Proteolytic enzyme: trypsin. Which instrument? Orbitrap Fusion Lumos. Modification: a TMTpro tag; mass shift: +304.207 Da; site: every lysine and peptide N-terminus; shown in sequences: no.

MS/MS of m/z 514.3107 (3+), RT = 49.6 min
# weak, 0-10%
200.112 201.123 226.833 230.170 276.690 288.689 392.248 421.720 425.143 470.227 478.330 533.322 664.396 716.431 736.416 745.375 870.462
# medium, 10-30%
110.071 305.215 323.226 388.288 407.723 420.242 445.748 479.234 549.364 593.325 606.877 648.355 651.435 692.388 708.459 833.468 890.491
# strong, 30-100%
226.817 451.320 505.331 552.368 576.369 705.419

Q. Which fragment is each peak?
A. y1 451.320, y2 552.368, y2++ 276.690, y3 651.435, y4 708.459, b1 392.248, b2 505.331, b3 576.369, b5 833.468, b6 890.491, internal-VT 201.123, tag ion 305.215

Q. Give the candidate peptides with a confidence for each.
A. SLAEQGVTK [high]

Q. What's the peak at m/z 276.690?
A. The peak at m/z 276.690 is assigned to y2++, which represents the last 2 residues (TK), charge 2+.

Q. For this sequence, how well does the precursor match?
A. Against the calculated m/z of 514.3112, the error is -1.0 ppm.